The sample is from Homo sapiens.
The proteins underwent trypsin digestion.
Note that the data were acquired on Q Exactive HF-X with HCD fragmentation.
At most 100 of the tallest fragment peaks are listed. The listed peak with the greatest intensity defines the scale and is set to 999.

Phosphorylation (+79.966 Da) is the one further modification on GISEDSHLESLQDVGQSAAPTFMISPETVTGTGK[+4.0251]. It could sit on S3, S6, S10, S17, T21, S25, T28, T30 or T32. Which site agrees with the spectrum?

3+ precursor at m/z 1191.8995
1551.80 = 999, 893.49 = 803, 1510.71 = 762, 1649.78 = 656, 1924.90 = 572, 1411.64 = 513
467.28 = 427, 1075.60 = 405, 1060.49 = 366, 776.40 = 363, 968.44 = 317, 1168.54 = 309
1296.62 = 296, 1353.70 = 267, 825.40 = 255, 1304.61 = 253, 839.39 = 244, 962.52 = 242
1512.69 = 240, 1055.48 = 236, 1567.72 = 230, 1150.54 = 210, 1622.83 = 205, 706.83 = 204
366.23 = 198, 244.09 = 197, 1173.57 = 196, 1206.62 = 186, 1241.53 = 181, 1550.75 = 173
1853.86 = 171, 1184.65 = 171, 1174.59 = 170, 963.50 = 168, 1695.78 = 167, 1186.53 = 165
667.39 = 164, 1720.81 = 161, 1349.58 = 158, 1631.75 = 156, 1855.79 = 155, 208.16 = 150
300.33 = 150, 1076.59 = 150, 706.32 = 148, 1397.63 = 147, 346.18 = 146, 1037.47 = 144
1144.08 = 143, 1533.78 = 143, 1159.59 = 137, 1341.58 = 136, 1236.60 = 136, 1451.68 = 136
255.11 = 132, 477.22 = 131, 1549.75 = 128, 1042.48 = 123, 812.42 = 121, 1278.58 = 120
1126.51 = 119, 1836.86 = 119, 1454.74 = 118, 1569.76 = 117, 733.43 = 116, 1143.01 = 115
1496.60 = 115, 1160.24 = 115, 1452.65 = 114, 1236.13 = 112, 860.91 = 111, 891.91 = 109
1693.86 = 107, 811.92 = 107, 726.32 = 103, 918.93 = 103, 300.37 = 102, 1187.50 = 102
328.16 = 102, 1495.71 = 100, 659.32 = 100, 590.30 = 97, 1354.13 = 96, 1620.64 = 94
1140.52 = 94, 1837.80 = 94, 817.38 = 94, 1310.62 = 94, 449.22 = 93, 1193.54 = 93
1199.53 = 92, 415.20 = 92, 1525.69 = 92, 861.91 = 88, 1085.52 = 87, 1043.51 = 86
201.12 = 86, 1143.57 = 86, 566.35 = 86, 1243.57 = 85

S25, not T28, is consistent with y7 at 667.39 and y9 at 893.49. The modification must be on S25, not on T21, to fit y10 at 1060.49, y11 at 1173.57 and y12 at 1304.61. Compatible with y5 at 467.28, y7 at 667.39 and y9 at 893.49: S25. Not compatible: T30. The modified site is S25, giving GISEDSHLESLQDVGQSAAPTFMIS[+79.9663]PETVTGTGK[+4.0251].

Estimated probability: 99%
Fragment ions:
  201.12 IS internal
  208.16 y2
  244.09 QD internal
  328.16 PTF-H2O internal
  346.18 PTF internal
  366.23 y4
  467.28 y5
  566.35 y6
  590.30 PTFMI internal
  667.39 y7
  706.32 b13++
  706.83 b13++ isotope
  776.40 y15-H3PO4++
  811.92 y16-H3PO4++
  812.42 y16-H3PO4++ isotope
  825.40 y15++
  839.39 b8
  860.91 y16++
  891.91 b17++
  893.49 y9
  918.93 b18-NH3++
  962.52 y10-H3PO4
  968.44 b9
  1037.47 b10-H2O
  1042.48 y10-H2O
  1055.48 b10
  1060.49 y10
  1075.60 y11-H3PO4
  1126.51 b22-H2O++
  1150.54 b11-H2O
  1168.54 b11
  1173.57 y11
  1206.62 y12-H3PO4
  1278.58 b12-H2O
  1296.62 b12
  1304.61 y12
  1353.70 y13-H3PO4
  1411.64 b13
  1451.68 y13
  1454.74 y14-H3PO4
  1510.71 b14
  1551.80 y15-H3PO4
  1567.72 b15
  1622.83 y16-H3PO4
  1631.75 y15-H2O
  1649.78 y15
  1693.86 y17-H3PO4
  1695.78 b16
  1720.81 y16
  1836.86 b18-NH3
  1853.86 b18
  1924.90 b19